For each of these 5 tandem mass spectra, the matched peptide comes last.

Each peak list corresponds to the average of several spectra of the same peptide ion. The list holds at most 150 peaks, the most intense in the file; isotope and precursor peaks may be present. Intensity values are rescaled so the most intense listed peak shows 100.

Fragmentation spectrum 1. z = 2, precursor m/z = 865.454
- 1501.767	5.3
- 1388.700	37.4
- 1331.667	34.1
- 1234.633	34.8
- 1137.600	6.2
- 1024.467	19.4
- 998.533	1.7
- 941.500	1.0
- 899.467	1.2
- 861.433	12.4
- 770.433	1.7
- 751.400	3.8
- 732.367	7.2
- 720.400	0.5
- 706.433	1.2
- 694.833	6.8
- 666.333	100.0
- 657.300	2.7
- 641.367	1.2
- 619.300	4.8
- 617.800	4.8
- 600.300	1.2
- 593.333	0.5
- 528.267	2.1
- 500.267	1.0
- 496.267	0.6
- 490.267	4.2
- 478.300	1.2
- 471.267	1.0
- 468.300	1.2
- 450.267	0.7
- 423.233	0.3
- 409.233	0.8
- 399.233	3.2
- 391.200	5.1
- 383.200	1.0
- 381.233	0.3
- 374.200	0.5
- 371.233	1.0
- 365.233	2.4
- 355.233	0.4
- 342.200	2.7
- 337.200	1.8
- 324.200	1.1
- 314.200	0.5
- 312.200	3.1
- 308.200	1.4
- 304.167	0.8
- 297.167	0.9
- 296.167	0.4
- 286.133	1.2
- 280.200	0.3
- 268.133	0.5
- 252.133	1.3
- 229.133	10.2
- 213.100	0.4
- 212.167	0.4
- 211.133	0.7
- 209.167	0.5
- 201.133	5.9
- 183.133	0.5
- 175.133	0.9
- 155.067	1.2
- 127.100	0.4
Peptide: DILGPPLYELEVSER
How sure: 99%
Peak identities:
ion	m/z
int GPP	252.133
y2	304.167
int PPL	308.200
a3	314.200
b3-H2O	324.200
b3	342.200
a4	371.233
int PLY	374.200
y3	391.200
b4	399.233
y4	490.267
b5	496.267
b6	593.333
int PPLYE	600.300
y10 2+	617.800
y5	619.300
y11 2+	666.333
y12 2+	694.833
b7	706.433
y6	732.367
y13 2+	751.400
y7	861.433
b9	998.533
y8	1024.467
y9	1137.600
y10	1234.633
y11	1331.667
y12	1388.700
y13	1501.767

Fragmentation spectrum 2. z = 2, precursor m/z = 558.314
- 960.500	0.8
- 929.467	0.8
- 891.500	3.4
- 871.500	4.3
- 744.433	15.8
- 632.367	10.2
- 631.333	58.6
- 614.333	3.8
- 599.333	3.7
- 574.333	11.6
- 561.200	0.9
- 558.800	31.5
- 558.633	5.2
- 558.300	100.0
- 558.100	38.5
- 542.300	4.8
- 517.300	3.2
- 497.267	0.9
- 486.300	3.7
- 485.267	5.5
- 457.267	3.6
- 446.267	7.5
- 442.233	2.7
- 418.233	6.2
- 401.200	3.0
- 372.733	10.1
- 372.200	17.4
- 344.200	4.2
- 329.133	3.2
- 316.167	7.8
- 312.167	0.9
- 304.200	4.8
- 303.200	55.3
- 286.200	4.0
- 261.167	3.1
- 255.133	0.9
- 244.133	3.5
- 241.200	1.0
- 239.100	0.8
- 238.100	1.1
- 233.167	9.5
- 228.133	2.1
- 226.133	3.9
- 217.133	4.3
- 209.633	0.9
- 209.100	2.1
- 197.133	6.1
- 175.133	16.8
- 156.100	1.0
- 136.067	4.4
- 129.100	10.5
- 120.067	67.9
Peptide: Q[-17.0265]IFLGGVDKR
How sure: 99%
Peak identities:
ion	m/z
a2	197.133
int LGG	228.133
int DK	244.133
a3	344.200
b3	372.200
y7 2+	372.733
y3-NH3	401.200
y3	418.233
y8 2+	446.267
b4	485.267
y4	517.300
b5	542.300
y5	574.333
b6	599.333
y6-NH3	614.333
y6	631.333
y7	744.433
y8	891.500

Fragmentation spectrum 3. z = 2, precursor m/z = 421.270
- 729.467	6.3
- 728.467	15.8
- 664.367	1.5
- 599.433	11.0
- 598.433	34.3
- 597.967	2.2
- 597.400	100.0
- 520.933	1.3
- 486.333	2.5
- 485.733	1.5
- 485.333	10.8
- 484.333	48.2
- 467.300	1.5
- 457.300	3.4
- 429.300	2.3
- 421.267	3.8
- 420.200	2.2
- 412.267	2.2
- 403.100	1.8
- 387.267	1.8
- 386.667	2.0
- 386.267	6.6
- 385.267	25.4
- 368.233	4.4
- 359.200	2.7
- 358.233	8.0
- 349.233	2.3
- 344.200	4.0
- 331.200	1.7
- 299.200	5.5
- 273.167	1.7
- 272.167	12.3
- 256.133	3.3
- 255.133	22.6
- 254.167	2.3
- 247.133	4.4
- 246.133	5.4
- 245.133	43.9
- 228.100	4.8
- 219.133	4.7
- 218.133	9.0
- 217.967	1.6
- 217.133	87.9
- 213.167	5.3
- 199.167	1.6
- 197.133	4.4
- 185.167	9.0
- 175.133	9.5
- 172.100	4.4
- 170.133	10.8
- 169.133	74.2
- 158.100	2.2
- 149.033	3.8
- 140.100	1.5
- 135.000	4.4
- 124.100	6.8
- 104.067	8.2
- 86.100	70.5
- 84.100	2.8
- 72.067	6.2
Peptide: LMLVLPR
How sure: 99%
Peak identities:
ion	m/z
immonium L/I	86.100
y1-NH3	158.100
a2	217.133
a2 iso1	218.133
b2	245.133
b2 iso1	246.133
y2-H2O	254.167
y2	272.167
y2 iso1	273.167
y5 2+	299.200
int MLV	344.200
b3	358.233
y3-NH3	368.233
y3	385.267
y3 iso1	386.267
y3 iso2	387.267
prec-H2O 2+	412.267
a4	429.300
b4	457.300
y4-NH3	467.300
y4	484.333
y4 iso1	485.333
y4 iso2	486.333
y5	597.400
y6	728.467
y6 iso1	729.467

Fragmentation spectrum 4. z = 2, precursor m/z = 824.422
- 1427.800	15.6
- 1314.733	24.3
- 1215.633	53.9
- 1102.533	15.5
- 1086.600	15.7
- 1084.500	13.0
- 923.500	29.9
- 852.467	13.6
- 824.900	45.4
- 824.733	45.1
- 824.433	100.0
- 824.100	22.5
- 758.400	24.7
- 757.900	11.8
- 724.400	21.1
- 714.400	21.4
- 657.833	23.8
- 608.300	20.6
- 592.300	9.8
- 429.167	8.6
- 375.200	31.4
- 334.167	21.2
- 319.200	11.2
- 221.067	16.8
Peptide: LFNLVHQAYEVLSD
How sure: 99%
Peak identities:
ion	m/z
y2	221.067
y3	334.167
b3	375.200
b10 2+	608.300
b11 2+	657.833
b12 2+	714.400
b6	724.400
b13 2+	757.900
b7	852.467
b8	923.500
b9	1086.600
b10	1215.633
b11	1314.733
b12	1427.800

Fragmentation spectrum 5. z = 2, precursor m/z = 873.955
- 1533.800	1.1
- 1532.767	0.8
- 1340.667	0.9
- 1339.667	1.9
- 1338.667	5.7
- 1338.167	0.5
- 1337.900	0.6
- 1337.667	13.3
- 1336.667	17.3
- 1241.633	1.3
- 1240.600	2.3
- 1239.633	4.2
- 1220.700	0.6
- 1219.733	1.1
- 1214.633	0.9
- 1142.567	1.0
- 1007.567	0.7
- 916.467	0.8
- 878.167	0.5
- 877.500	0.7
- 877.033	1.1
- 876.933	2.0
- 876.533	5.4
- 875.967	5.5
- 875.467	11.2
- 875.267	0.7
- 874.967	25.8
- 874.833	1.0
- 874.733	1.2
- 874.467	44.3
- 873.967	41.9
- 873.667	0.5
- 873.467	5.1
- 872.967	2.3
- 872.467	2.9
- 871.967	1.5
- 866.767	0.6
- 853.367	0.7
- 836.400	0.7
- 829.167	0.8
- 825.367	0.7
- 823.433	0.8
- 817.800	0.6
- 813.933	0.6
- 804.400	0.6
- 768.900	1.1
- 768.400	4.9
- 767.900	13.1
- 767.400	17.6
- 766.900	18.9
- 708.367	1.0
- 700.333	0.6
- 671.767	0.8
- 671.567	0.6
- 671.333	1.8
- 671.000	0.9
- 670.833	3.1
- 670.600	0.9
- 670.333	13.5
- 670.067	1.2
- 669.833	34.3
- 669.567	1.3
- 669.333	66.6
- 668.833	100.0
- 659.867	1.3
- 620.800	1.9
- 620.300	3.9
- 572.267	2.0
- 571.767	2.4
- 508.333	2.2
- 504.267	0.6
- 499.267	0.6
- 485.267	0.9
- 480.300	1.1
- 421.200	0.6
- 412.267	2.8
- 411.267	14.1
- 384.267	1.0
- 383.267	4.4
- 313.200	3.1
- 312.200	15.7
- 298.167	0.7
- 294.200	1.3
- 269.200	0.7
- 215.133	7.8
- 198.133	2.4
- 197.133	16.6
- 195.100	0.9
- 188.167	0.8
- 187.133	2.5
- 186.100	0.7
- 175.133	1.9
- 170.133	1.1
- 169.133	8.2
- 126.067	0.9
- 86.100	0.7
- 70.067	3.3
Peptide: TLPVPPPEAHASMMLR
How sure: 90%
Peak identities:
ion	m/z
immonium P	70.067
immonium L/I	86.100
b2-H2O	197.133
b2-H2O iso1	198.133
b2	215.133
b3	312.200
b3 iso1	313.200
a4	383.267
a4 iso1	384.267
b4	411.267
b4 iso1	412.267
b5	508.333
y10 2+	571.767
y10 2+ iso1	572.267
y11 2+	620.300
y11 2+ iso1	620.800
y12 2+	668.833
y12 2+ iso1	669.333
y12 2+ iso2	669.833
y12 2+ iso3	670.333
y6	708.367
y14 2+	766.900
y14 2+ iso1	767.400
y14 2+ iso2	767.900
y14 2+ iso3	768.400
y15 2+	823.433
prec 2+	873.967
prec 2+ iso1	874.467
prec 2+ iso2	874.967
prec 2+ iso3	875.467
y8	916.467
y10	1142.567
y11	1239.633
y12	1336.667
y12 iso1	1337.667
y12 iso2	1338.667
y12 iso3	1339.667
y14	1532.767

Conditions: The biological source of the sample is Rattus norvegicus. Fragmentation type: CID.